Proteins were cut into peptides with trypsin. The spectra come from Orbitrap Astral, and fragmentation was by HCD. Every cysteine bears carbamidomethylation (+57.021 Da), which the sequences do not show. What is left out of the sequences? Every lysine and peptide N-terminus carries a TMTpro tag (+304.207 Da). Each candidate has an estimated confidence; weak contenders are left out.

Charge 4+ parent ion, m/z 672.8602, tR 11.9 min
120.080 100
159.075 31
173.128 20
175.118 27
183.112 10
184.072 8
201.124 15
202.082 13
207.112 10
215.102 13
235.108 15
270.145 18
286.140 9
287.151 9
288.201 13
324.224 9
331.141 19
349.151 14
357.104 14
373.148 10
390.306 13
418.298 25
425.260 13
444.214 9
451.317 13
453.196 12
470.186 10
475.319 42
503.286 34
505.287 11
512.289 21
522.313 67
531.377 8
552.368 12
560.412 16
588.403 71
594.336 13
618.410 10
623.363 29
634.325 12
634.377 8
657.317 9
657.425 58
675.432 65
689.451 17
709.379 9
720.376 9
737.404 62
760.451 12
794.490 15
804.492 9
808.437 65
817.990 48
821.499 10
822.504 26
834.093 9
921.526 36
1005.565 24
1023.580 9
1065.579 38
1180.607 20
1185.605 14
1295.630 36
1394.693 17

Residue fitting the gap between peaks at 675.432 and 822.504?
A difference of 147.072 is observed; it matches phenylalanine (F), residue mass 147.068.

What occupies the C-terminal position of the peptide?
R, that is, arginine.

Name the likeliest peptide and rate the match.
LGLSFNSISAVDN(+0.98)GSLANTPHLR
Assignment confidence: high
Other candidates: none close

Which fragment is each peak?
immonium F 120.080
int(SA) 159.075
int(LS-CO) 173.128
y1 175.118
int(LS-H2O) 183.112
int(NS-H2O) 184.072
int(LS) 201.124
int(NS) 202.082
int(SF-CO) 207.112
int(VD) 215.102
int(SF) 235.108
int(AVD) 286.140
y2 288.201
int(SFN-H2O) 331.141
int(SFN) 349.151
a1 390.306
b1 418.298
y3 425.260
b2 475.319
y4-NH3 505.287
y4 522.313
a3 560.412
b3 588.403
y5 623.363
b4-H2O 657.425
b4 675.432
y6-NH3 720.376
y6 737.404
b5-H2O 804.492
y7 808.437
b5 822.504
y8 921.526
b7-H2O 1005.565
b7 1023.580
y10 1065.579
y11 1180.607
y12 1295.630
y13 1394.693

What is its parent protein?
Decorin (DCN, P07585), residues 250 to 272.

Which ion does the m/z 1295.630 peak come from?
For m/z 1295.630, the assignment is y12: the last 12 residues (DNGSLANTPHLR), charge 1+.

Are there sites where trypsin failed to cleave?
No missed sites.